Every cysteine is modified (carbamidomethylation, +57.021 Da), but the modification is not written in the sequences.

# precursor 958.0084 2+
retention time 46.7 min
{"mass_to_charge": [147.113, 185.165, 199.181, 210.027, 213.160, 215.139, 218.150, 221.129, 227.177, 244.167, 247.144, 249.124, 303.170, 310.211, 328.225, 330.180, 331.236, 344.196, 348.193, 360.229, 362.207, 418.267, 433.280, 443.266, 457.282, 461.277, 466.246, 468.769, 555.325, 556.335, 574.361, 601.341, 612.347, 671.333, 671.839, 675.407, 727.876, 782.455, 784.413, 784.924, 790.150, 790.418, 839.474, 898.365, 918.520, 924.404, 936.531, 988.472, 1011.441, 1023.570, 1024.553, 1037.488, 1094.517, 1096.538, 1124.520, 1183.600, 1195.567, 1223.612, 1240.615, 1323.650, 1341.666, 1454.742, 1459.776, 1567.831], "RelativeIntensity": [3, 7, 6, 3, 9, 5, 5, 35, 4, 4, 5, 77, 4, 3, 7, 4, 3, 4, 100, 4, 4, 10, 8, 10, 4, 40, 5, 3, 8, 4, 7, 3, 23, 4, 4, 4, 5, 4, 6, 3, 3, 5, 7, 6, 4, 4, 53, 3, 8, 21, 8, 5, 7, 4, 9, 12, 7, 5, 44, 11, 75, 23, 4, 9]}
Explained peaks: 147.113: y1 +K | 218.150: y2 +A | 331.236: y3 +L | 418.267: y4 +S | 555.325: y5 +H | 612.347: y6 +G | 782.455: y8 +GI | 839.474: y9 +G | 936.531: y10 +P | 468.769: y10++ | 1023.570: y11 +S | 1183.600: y12 +C | 1240.615: y13 +G | 1341.666: y14 +T | 671.333: y14++ | 1454.742: y15 +I | 727.876: y15++ | 1567.831: y16 +L | 784.413: y16++ | 249.124: b2 +TF | 348.193: b3 +V | 461.277: b4 +L | 574.361: b5 +I | 675.407: b6 +T | 918.520: y10-H2O | 1323.650: y14-H2O | 330.180: b3-H2O | 443.266: b4-H2O | 221.129: a2 | 433.280: a4 | 185.165: int(VL-CO) | 199.181: int(LI-CO) | 213.160: int(VL) | 215.139: int(IT) | 227.177: int(LI) | 247.144: int(FV) | 310.211: int(LIT-H2O) | 328.225: int(LIT) | 360.229: int(FVL) | 671.839: y14++ isotope
Plausible peptides:
- TFVLITGCSPGGIGHSLAK - 0.99
PTMs: only the fixed ones | Formula: C85H139N23O25S | Precursor mass error: -0.6 ppm | Intensity explained: 85% | Bond coverage: 16 of 18 | Source protein: 1-acylglycerone phosphate reductase (FUG_LOCUS580733, A0A4U9EJQ2) | Position in protein: 6-24 | Species: Gibberella zeae | Stretches of unproven order: T1-F2, G12-I13

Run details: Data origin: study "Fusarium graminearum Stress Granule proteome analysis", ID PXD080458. In terms of species, the sample is from Fusarium graminearum. Proteolysis was carried out with trypsin. Instrument: Q Exactive.